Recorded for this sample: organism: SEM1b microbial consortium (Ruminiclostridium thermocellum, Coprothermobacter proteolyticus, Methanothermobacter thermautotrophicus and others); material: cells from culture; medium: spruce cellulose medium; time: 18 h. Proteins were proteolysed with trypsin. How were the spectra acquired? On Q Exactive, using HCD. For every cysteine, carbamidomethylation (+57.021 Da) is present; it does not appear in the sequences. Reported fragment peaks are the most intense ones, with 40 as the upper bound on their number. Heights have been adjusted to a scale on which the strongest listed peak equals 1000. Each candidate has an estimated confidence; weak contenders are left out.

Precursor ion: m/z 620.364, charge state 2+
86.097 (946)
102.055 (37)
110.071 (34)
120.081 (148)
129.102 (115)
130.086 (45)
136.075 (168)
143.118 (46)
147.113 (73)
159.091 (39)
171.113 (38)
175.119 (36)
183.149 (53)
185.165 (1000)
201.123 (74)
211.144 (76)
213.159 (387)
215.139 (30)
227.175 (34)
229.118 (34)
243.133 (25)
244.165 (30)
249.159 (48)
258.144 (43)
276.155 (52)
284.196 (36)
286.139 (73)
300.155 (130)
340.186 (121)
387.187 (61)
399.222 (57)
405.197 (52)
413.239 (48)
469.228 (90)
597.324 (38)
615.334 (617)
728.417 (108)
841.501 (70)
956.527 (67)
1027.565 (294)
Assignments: imm. L/I = 86.097; imm. E = 102.055; y1-H2O = 129.102; y1-NH3 = 130.086; int(VA-CO) = 143.118; y1 = 147.113; int(VA) = 171.113; int(LP-CO) = 183.149; a2 = 185.165; int(DL-CO) = 201.123; int(LP) = 211.144; b2 = 213.159; int(LE-CO) = 215.139; int(LL) = 227.175; int(DL) = 229.118; int(LE) = 243.133; y2-H2O = 258.144; y2 = 276.155; b3 = 284.196; int(VAD) = 286.139; int(ADL) = 300.155; int(PLE) = 340.186; y3-H2O = 387.187; b4 = 399.222; y3 = 405.197; int(ADLL) = 413.239; int(PLEE) = 469.228; y5-H2O = 597.324; y5 = 615.334; y6 = 728.417; y7 = 841.501; y8 = 956.527; y9 = 1027.565
First choice: LVADLLPLEEK [confident]
PTMs: none
Formula: C57H98N12O18
Theoretical neutral mass: 1238.7122 Da
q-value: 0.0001
Species: Coprothermobacter proteolyticus
Observed mass: 1238.713 Da